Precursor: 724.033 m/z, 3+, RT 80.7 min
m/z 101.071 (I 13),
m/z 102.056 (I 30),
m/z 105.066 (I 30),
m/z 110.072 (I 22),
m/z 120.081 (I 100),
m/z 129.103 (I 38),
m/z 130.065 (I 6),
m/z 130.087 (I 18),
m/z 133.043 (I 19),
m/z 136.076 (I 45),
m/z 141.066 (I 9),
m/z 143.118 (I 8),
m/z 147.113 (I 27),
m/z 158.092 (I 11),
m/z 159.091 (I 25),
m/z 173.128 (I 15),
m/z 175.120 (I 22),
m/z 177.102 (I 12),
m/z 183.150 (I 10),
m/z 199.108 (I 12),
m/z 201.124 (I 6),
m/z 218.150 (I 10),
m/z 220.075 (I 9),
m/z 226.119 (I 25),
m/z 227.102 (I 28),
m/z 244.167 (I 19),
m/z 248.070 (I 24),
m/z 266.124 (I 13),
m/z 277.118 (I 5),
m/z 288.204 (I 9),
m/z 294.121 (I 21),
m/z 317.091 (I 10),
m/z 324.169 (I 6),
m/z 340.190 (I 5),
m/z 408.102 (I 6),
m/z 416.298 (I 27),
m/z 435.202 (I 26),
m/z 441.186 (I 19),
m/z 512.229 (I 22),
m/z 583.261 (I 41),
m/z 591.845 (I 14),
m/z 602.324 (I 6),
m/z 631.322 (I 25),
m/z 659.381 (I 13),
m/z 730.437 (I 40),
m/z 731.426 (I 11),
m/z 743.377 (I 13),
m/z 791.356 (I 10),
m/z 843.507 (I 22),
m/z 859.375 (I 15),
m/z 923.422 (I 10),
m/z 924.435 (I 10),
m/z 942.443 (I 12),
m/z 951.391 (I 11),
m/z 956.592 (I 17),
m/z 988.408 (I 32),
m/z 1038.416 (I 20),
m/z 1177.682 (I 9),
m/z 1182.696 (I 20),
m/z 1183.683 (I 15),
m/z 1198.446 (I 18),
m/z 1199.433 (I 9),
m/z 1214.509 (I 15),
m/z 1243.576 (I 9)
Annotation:
y(1)	147.113
y(3)	416.298
y(5)	659.381
y(7)	843.507
y(8)	956.592
y(10)	1182.696
y(10)++	591.845
b(3)	294.121
b(4)	441.186
b(5)	512.229
b(6)	583.261
b(8)	859.375
b(9)	988.408
b(11)	1214.509
y(1)-H2O	129.103
y(1)-NH3	130.087
a(3)	266.124
imm(Q)	101.071
imm(E)	102.056
imm(H)	110.072
imm(F)	120.081
Sequence: [Acetyl]-GGHFAAFEEPELLAQDIRK
Confidence in the match: 99%
Close rivals: n/a
Elemental formula: C98H148N26O30 | Theoretical neutral mass: 2169.0855 Da | From protein: Epoxide hydrolase 1 (EPHX1, P07099) | Order not fixed by the main ion series: G1-H3, F7-E8, P10-E11, L13-A14, Q15-D16, I17-R18

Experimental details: Origin (species): Homo sapiens. Sample conditions: material: liver tissue; method: LC-MS/MS, Q Exactive HF. Digestion was done with trypsin. The spectra were recorded with HCD fragmentation.